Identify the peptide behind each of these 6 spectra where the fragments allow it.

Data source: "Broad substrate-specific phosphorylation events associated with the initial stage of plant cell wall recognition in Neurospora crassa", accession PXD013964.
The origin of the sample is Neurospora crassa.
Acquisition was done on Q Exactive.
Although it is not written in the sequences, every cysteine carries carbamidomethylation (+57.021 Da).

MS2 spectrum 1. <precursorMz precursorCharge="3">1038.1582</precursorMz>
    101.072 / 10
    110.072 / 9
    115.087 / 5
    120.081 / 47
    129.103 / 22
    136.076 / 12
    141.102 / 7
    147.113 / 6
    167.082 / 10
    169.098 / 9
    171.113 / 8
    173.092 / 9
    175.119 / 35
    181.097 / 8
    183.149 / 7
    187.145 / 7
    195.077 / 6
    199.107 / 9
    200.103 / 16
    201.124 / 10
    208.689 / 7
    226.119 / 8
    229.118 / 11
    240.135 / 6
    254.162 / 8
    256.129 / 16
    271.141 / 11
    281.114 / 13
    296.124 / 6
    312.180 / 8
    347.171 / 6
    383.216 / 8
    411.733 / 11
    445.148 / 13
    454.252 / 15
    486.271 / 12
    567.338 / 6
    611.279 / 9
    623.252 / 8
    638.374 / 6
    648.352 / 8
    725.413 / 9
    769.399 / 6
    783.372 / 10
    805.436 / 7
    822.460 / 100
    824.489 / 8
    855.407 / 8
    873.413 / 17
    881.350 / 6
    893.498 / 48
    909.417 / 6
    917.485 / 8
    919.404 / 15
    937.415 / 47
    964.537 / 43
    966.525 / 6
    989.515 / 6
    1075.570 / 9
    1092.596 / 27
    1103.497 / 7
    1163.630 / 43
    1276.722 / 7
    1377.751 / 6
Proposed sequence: no reliable match

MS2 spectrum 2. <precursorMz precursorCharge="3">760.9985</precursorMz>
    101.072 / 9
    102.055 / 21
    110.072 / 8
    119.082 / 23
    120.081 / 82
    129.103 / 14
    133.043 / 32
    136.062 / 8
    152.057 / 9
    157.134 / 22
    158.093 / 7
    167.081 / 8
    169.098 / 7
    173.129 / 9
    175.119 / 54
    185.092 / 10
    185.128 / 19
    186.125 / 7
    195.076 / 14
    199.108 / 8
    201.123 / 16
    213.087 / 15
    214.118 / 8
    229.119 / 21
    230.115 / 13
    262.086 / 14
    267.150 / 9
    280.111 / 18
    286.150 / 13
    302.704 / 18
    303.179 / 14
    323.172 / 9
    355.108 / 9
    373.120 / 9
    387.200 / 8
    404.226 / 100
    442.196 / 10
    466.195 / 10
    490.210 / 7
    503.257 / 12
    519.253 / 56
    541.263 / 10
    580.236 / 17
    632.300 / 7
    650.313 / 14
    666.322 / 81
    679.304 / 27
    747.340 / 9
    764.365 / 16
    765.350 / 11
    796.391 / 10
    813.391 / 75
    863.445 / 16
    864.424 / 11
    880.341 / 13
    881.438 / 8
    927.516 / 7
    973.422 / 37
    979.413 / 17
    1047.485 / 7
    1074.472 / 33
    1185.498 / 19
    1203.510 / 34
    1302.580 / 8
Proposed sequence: LASS[Phospho]PTENVVETCFFDTQR
Conf.: fair, 70%
Other candidates: LAS[Phospho]SPTENVVETCFFDTQR (speculative, 15%); LASSPT[Phospho]ENVVETCFFDTQR (speculative, 10%)
Localization is not certain.
Annotation for the first candidate: 175.119 y1 +R, 303.179 y2 +Q, 404.226 y3 +T, 519.253 y4 +D, 666.322 y5 +F, 813.391 y6 +F, 973.422 y7 +C, 1074.472 y8 +T, 1203.510 y9 +E, 1302.580 y10 +V, 185.128 b2 +LA, 880.341 b8, 979.413 b9 +V, 158.093 y1-NH3, 286.150 y2-NH3, 387.200 y3-NH3, 1185.498 y9-H2O, 881.438 b9-H3PO4, 157.134 a2, 186.125 NV-CO internal, 199.108 PT internal, 201.123 VE-CO internal, 214.118 NV internal, 229.119 VE internal, 230.115 TQ internal, 262.086 TC internal, 442.196 PTEN internal, 541.263 PTENV internal, 101.072 imm(Q), 102.055 imm(E), 120.081 imm(F), 133.043 imm(C(cam))

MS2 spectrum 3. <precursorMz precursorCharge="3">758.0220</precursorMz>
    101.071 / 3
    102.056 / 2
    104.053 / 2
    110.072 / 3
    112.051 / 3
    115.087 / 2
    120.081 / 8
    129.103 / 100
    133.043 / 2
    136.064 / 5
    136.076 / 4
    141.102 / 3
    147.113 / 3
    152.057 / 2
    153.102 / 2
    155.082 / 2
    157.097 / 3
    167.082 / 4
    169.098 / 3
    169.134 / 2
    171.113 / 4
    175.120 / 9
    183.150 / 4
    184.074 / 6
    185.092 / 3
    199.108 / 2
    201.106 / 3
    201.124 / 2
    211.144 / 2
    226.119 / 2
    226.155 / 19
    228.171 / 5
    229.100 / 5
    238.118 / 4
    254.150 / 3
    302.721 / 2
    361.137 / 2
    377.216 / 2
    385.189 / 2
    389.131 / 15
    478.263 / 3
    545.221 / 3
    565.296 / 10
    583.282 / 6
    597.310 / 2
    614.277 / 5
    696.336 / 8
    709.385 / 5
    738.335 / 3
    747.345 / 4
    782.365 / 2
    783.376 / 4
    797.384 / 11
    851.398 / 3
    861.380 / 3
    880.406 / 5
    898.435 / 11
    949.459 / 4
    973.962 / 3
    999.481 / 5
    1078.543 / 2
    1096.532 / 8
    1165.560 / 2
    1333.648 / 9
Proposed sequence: VKPKPMCPAS[Phospho]PTTTMSTTTR
Conf.: firm, 99%
Annotation: 175.120 y1 +R, 377.216 y3 +TT, 478.263 y4 +T, 565.296 y5 +S, 696.336 y6 +M, 797.384 y7 +T, 898.435 y8 +T, 999.481 y9 +T, 1096.532 y10 +P, 228.171 b2 +VK, 1165.560 y11-H3PO4, 583.282 y11-H3PO4(2+), 1333.648 y13-H3PO4, 747.345 y14-H3PO4(2+), 973.962 y18-H3PO4(2+), 211.144 b2-NH3, 389.131 PMC internal, 614.277 PKPMC internal, 104.053 imm(M), 133.043 imm(C(cam))

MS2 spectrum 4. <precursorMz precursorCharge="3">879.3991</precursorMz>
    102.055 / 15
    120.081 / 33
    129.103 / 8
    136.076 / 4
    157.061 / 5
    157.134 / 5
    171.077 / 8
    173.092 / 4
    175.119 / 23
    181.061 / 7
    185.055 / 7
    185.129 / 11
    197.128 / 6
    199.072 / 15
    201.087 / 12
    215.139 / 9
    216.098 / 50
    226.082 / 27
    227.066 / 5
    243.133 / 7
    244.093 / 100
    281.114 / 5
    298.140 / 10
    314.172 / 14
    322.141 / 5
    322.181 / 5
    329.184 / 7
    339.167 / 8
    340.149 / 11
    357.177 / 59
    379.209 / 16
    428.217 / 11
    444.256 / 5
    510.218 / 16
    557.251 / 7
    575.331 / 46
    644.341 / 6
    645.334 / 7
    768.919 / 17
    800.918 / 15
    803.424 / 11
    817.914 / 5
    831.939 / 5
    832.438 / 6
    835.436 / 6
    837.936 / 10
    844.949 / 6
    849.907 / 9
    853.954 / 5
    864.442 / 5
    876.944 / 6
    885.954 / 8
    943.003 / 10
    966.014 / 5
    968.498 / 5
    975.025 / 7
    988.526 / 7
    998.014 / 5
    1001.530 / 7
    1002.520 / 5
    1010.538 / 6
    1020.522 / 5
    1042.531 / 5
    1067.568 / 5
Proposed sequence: NELAELTS[Phospho]PTLTRPGSM[Oxidation]S[Phospho]PVGFR
Conf.: fair, 80%
Other candidates: NELAELTS[Phospho]PTLTRPGS[Phospho]M[Oxidation]SPVGFR (speculative, 5%); NELAELT[Phospho]SPTLTRPGSM[Oxidation]S[Phospho]PVGFR (speculative, 5%)
Localization is not certain.
Annotation for the first candidate: 175.119 y1 +R, 379.209 y3 +GF, 575.331 y5 +PV, 849.907 y15(2+), 244.093 b2 +NE, 357.177 b3 +L, 428.217 b4 +A, 800.918 y15-H3PO4(2+), 817.914 y15-CH4SO(2+), 226.082 b2-H2O, 227.066 b2-NH3, 339.167 b3-H2O, 340.149 b3-NH3, 216.098 a2, 329.184 a3, 157.134 LA-CO internal, 173.092 AE-CO internal, 185.129 LA internal, 197.128 PV internal, 201.087 AE internal, 215.139 LT internal, 243.133 EL internal, 314.172 ELA internal, 102.055 imm(E), 120.081 imm(F)

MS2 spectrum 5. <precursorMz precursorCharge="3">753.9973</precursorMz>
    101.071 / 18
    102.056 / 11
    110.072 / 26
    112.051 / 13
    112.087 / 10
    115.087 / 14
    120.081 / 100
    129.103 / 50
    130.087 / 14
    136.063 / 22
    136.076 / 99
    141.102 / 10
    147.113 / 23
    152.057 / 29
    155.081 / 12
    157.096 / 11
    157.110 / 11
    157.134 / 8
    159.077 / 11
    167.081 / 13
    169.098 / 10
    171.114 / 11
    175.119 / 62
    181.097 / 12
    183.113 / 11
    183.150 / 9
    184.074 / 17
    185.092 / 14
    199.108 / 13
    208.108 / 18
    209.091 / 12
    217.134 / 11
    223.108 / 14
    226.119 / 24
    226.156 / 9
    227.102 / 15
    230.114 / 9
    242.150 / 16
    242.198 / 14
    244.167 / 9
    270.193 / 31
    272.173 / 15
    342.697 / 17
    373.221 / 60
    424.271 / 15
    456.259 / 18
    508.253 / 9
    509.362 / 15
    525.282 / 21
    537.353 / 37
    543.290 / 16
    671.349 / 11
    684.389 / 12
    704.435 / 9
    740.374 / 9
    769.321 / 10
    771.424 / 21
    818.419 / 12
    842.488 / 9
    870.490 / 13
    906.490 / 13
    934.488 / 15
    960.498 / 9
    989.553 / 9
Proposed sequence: no confident match

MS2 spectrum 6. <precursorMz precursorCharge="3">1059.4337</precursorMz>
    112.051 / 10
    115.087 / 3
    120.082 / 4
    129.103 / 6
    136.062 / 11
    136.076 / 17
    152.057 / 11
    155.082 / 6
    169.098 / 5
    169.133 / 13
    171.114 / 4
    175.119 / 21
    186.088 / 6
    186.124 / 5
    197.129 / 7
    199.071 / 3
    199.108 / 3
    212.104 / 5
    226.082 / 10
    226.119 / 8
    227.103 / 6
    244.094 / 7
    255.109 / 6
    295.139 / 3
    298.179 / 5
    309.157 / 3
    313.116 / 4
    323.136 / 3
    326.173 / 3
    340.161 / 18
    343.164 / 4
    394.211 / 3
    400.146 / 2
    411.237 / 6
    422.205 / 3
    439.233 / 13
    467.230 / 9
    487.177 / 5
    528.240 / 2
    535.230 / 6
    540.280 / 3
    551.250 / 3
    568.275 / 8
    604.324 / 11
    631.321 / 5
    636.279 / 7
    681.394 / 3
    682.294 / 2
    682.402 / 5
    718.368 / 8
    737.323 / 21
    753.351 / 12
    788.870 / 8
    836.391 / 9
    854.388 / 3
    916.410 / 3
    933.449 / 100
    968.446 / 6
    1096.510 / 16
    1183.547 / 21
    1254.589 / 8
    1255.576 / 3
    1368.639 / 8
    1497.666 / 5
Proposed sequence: unknown